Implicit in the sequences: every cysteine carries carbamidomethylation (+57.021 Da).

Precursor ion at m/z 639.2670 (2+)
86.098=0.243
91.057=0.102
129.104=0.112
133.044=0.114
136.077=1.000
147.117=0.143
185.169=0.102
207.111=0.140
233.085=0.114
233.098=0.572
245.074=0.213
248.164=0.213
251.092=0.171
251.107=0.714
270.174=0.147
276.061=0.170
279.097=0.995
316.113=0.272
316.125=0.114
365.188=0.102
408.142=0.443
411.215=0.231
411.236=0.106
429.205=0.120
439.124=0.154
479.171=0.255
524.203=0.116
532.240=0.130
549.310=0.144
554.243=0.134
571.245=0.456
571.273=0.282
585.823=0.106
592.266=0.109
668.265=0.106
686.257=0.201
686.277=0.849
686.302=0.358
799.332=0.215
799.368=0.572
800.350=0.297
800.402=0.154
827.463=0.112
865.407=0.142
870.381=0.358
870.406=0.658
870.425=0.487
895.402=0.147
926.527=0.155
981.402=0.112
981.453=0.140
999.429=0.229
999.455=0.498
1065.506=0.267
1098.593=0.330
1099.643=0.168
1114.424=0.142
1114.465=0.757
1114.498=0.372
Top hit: YDEAIDCYTK [secure, 99%]
Modifications: only the fixed ones | Calculated mass: 1276.5282 Da | Error: -6.8 ppm | Matched intensity: 52% | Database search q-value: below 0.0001 | Species: Homo sapiens
Assigned peaks: {"248.16": "y2 +TK", "571.25": "y4 +CY", "686.28": "y5 +D", "799.37": "y6 +I", "870.41": "y7 +A", "999.46": "y8 +E", "1114.47": "y9 +D", "279.10": "b2 +YD", "408.14": "b3 +E", "479.17": "b4 +A", "592.27": "b5 +I", "129.10": "y1-H2O", "668.27": "y5-H2O", "981.45": "y8-H2O", "251.11": "a2", "316.11": "int DEA", "86.10": "imm(L/I)", "133.04": "imm(C(cam))", "136.08": "imm(Y)"}

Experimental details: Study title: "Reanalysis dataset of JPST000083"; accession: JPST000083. In terms of species, the sample is from Homo sapiens. Sample conditions: strain: 414C2 induced pluripotent stem cell line; material: cells. Digestion protease: trypsin. The measurements were made on TripleTOF 5600.